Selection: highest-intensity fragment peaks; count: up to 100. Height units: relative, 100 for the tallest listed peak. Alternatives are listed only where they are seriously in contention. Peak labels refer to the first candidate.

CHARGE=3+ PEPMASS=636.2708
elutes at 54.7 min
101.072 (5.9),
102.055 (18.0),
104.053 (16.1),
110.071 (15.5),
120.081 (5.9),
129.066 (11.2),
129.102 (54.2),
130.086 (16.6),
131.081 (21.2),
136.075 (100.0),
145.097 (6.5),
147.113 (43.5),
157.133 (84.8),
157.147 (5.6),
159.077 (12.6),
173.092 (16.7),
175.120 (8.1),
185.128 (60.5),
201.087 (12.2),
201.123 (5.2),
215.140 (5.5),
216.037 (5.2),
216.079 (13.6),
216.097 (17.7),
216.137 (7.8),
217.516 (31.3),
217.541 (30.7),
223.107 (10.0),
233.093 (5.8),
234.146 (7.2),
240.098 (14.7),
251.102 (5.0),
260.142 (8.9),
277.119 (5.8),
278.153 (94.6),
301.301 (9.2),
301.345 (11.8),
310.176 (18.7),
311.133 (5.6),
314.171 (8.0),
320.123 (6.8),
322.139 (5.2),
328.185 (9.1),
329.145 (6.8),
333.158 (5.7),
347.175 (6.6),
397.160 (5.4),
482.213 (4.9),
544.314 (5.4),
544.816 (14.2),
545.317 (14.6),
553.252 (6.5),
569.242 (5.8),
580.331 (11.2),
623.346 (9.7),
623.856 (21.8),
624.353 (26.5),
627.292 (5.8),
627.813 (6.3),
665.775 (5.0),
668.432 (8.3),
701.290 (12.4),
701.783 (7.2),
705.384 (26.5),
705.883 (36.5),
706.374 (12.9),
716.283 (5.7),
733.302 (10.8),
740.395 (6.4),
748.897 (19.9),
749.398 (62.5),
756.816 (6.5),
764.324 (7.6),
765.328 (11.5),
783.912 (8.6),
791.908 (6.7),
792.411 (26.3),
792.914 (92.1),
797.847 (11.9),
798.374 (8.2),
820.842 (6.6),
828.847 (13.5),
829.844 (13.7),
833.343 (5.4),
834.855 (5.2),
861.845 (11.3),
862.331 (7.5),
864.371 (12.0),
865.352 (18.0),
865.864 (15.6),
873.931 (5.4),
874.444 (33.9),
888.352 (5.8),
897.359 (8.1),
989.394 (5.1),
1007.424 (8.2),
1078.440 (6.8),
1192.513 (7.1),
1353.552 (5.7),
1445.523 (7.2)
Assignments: [(147.113, "y1 +K"), (397.160, "y3 +CM[Oxidation]"), (569.242, "y5 +AT"), (716.283, "y6 +M[Oxidation]"), (861.845, "y14²⁺"), (897.359, "y15²⁺ +A"), (185.128, "b2 +LA"), (314.171, "b3 +E"), (129.102, "y1-H2O"), (130.086, "y1-NH3"), (277.119, "y2-NH3"), (333.158, "y3-CH4SO"), (829.844, "y14-CH4SO²⁺"), (888.352, "y15-H2O²⁺"), (157.133, "a2"), (311.133, "int AEQ-H2O"), (329.145, "int AEQ"), (101.072, "immonium Q"), (102.055, "immonium E"), (104.053, "immonium M"), (136.075, "immonium Y")]
Proposed sequence: LAEQAERYDDM[Oxidation]ATCM[Oxidation]K
ID confidence: confident
Monoisotopic mass: 1905.7907 Da
Mass error: -0.1 ppm
Intensity explained: 30%
Precursor neutral mass: 1905.791 Da
Order not shown by the fragments: Q4-D10, A12-T13, C14-M15

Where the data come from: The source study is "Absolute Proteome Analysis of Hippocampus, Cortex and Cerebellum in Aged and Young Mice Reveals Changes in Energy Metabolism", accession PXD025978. Biological source: Mus musculus. Experimental condition: strain: C57BL/10J; extract: SDS lysate, MED FASP LysC and trypsin digest. Cleavage enzyme: trypsin. Fragment spectra were generated by HCD and measured on Q Exactive HF.